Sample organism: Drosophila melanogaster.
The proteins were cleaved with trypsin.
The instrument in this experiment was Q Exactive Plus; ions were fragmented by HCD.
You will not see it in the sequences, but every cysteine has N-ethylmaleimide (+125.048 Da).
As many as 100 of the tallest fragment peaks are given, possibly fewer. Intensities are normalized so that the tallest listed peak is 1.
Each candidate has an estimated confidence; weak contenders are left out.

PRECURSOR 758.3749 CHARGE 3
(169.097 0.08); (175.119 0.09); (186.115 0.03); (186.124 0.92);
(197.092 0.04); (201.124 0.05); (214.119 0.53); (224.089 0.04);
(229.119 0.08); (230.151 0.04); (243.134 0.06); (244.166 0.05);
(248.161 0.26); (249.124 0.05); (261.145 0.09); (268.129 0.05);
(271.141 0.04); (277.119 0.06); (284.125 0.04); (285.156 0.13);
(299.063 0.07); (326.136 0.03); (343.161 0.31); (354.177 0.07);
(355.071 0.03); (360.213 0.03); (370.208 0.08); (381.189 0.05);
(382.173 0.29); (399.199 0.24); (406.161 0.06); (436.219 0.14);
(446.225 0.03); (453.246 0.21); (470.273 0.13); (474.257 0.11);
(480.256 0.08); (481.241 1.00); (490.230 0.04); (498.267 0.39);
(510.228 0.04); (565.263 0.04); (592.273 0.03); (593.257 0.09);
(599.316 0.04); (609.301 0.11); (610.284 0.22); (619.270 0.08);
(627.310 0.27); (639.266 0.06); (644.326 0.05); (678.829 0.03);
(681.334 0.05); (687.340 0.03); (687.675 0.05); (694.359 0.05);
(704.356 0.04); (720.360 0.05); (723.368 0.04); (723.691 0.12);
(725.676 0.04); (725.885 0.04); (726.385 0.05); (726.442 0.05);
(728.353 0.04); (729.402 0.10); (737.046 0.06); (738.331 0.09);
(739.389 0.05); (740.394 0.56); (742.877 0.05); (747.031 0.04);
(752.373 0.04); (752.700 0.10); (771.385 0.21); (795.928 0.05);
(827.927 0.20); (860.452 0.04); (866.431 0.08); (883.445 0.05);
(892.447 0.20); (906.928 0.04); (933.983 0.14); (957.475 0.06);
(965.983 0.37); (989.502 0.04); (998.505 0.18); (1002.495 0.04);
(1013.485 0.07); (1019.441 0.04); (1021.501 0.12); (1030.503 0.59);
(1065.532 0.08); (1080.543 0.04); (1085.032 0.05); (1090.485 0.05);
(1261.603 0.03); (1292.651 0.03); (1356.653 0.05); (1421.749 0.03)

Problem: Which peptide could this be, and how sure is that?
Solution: NVEFEIGKYQAQKVEM(ox)DTK - 99%

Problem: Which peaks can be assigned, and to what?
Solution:
y2 248.161
y4 510.228
y5 639.266
y6 738.331
y7 866.431
y9 1065.532
y11 1356.653
y11²⁺ 678.829
y12²⁺ 742.877
y13²⁺ 771.385
y14²⁺ 827.927
y15²⁺ 892.447
y16²⁺ 965.983
y16³⁺ 644.326
y17²⁺ 1030.503
y17³⁺ 687.340
y18³⁺ 720.360
b2 214.119
b3 343.161
b4 490.230
b5 619.270
b9 1080.543
b12²⁺ 704.356
b17²⁺ 1013.485
y2-H2O 230.151
y4-CH4SO 446.225
y11-CH4SO 1292.651
y13-CH4SO²⁺ 739.389
y14-CH4SO²⁺ 795.928
y15-CH4SO²⁺ 860.452
y15-H2O²⁺ 883.445
y16-CH4SO²⁺ 933.983
y16-NH3²⁺ 957.475
y17-CH4SO²⁺ 998.505
y17-H2O²⁺ 1021.501
b2-NH3 197.092
b3-NH3 326.136
a2 186.124
parent-CH4SO³⁺ 737.046
parent-H2O³⁺ 752.373
parent-NH3³⁺ 752.700
internal-VE-CO 201.124
internal-VE 229.119
internal-EI 243.134
internal-EF-CO 249.124
internal-EF 277.119
internal-EFE 406.161
y17³⁺ 13C 687.675